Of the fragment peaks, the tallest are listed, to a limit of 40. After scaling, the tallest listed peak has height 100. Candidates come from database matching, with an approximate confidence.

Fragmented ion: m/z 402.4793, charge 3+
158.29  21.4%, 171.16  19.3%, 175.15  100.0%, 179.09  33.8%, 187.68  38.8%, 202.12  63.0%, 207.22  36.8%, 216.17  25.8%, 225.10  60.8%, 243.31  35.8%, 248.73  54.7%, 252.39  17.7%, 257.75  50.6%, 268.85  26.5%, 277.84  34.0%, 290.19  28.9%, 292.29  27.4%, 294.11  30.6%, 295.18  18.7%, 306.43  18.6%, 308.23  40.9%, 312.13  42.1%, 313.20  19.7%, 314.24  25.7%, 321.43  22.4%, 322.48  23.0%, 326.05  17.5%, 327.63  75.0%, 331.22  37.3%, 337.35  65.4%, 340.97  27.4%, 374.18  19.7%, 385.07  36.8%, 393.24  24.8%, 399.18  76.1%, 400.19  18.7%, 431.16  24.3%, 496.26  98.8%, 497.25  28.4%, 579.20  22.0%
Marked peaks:
* 175.15 = y1
* 216.17 = b4-H3PO4²⁺
* 225.10 = b2
* 248.73 = y4²⁺
* 290.19 = y5-H3PO4²⁺
* 294.11 = b3-H3PO4 or y2-H2O
* 312.13 = y2
* 399.18 = y3
* 400.19 = y3+i
* 431.16 = b4-H3PO4
* 496.26 = y4
* 497.25 = y4+i
What it could be: {"SHS[Phospho]HT[Phospho]PSHR": "60%", "S[Phospho]HSHT[Phospho]PSHR": "40%"}
Protein's organism: Mus musculus | Observed mass: 1204.416 Da

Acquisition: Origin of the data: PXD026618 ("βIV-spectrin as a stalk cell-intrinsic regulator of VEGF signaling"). The sample under study is from Mus musculus. Experimental condition: material: endothelial cells; extract: phosphopeptide enrichment, TiO2. MS/MS acquired on Orbitrap Fusion Lumos. Expect fragment mass errors of up to 0.5 m/z.